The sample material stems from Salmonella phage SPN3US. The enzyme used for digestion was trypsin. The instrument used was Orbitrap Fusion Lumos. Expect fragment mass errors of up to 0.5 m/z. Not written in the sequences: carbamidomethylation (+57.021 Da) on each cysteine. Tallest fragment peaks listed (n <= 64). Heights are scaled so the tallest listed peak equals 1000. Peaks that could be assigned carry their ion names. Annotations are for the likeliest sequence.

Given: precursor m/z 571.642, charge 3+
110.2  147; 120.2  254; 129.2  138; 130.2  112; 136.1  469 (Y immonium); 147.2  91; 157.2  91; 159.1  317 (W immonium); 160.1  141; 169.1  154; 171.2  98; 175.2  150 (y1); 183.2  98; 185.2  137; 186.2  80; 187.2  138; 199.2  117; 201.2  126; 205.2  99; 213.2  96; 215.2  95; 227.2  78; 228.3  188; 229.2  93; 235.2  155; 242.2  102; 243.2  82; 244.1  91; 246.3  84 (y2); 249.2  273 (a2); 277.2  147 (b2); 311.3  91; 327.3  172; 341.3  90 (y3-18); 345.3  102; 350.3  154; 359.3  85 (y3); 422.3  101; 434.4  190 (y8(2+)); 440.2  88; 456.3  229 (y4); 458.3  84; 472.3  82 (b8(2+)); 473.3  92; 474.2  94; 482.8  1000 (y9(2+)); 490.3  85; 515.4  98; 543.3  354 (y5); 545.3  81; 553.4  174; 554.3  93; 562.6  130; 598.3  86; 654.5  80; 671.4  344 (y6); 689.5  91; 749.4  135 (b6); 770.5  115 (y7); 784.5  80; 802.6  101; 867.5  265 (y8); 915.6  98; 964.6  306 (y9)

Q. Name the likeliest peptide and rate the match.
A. LYWSAQPPVQSPLAR (prob. 99%)